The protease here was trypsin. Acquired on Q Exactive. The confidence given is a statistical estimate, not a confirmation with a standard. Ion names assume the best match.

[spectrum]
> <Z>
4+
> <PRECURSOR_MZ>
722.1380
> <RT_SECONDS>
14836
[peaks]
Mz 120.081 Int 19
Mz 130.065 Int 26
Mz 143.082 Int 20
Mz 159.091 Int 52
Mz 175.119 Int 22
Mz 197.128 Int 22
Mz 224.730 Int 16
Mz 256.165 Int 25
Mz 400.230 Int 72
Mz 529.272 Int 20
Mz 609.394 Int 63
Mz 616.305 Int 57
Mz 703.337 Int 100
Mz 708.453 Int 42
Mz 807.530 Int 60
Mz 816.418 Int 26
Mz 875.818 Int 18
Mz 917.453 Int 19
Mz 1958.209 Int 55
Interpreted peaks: 175.119: y1+, 400.230: y4+, 529.272: y5+, 616.305: y6+, 703.337: y7+, 816.418: y8+, 197.128: b2+, 609.394: b6+, 807.530: b8+, 120.081: imm(F), 159.091: imm(W)
Proposed peptide: VPILSVVVPVLTTDSFDWTISSEGPAR 0.90
Molecular formula: C132H209N31O41 | Calculated monoisotopic mass: 2884.5222 Da | Error: +0.2 ppm | Share of listed intensity explained: 70% | Backbone bonds with an ion: 9 of 26 | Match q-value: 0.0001 | Measured neutral mass: 2884.523 Da | Order taken from the database: V1-P2, I3-V6, P9-T19, G24-A26